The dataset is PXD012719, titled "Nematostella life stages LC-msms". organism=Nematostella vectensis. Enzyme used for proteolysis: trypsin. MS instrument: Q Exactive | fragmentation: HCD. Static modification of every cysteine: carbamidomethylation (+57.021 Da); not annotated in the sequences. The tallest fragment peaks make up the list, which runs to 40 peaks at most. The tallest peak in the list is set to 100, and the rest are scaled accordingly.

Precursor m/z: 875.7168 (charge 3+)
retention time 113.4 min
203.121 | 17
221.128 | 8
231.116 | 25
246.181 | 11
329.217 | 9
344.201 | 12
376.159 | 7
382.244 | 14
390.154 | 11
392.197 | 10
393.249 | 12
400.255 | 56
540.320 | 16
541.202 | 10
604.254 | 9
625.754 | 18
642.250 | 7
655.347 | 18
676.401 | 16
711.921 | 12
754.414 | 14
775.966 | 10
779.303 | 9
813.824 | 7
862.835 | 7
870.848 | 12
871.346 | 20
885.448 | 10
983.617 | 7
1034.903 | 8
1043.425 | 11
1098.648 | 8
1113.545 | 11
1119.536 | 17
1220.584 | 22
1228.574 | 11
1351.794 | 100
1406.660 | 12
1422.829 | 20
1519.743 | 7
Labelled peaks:
871.346 → b16++ isotope
655.347 → y5
625.754 → b12++
540.320 → y4
754.414 → y6
870.848 → b16++
393.249 → y3
1043.425 → b19++
390.154 → b7++
1113.545 → y9
246.181 → y2
1228.574 → y10
885.448 → y7
541.202 → b5
779.303 → b7
1034.903 → b19-NH3++
642.250 → b6
813.824 → b15++
Best candidate: (carb)-STHGDTHLGGEDFDNNMVDFFVK, 80%